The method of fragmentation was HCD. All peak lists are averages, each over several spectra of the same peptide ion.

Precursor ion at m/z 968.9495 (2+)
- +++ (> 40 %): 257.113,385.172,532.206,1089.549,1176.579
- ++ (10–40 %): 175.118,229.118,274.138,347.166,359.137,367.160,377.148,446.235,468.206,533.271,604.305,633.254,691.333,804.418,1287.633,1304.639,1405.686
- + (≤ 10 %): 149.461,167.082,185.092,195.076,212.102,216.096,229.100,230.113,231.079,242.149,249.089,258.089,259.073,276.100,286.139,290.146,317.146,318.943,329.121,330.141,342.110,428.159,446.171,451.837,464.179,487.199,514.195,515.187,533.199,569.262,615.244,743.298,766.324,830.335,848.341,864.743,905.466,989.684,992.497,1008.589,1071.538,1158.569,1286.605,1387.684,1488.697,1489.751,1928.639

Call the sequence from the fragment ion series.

The precursor ion (m/z 968.9495, charge 2+) has a neutral mass of 1935.884 Da.

y series, C-terminal residue first, counted from water plus a proton (19.018):
y1 175.118: +156.100 = R
y2 290.146: +115.028 = D
y3 347.166: +57.020 = G
y4 446.235: +99.069 = V
y5 533.271: +87.036 = S
y6 604.305: +71.034 = A
y7 691.333: +87.028 = S
y8 804.418: +113.085 = L/I
y9 905.466: +101.048 = T
y10 992.497: +87.031 = S
y11 1089.549: +97.052 = P
y12 1176.579: +87.030 = S
y13 1304.639: +128.060 = Q
y14 1405.686: +101.047 = T
Last y -> MH+ (whole peptide): 531.21 = a gap of unknown composition

b ladder from the N-terminus, baseline proton = 1.007:
b2 229.118: +228.111 = possibly D + L/I, or E + V, or M + P (order not shown)
b(n) 532.206: +303.088 = a gap of unknown composition
b(n) 633.254: +101.048 = T
b(n) 848.341: +215.087 = possibly N + T, or Q + S (order not shown)

Result: <gap 228.111><gap 303.088>TQSPSTLSASVGDR, incomplete where a mass is shown. Read L as L or I.

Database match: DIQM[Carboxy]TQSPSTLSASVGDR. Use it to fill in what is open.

Gap 228.111 -> DI (228.111)
Gap 303.088 -> QM[Carboxy] (303.089)
Total: 1935.884 Da calculated, 1935.884 Da from the precursor.

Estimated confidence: confident
Annotated peaks: 167.082: internal SP-H2O, 175.118: y_1+, 185.092: internal SP, 212.102: internal TQ-H2O, 216.096: internal QS, 229.118: b_2+, 230.113: internal TQ, 242.149: internal IQ, 286.139: internal PST, 290.146: y_2+, 317.146: internal TQS, 330.141: y_3-NH3+, 347.166: y_3+, 446.235: y_4+, 514.195: b_4-H2O+, 532.206: b_4+, 533.199: internal QM[Carboxy]TQ, 533.271: y_5+, 604.305: y_6+, 615.244: b_5-H2O+, 633.254: b_5+, 691.333: y_7+, 743.298: b_6-H2O+, 804.418: y_8+, 830.335: b_7-H2O+, 848.341: b_7+, 905.466: y_9+, 992.497: y_10+, 1071.538: y_11-H2O+, 1089.549: y_11+, 1158.569: y_12-H2O+, 1176.579: y_12+, 1304.639: y_13+, 1387.684: y_14-H2O+, 1405.686: y_14+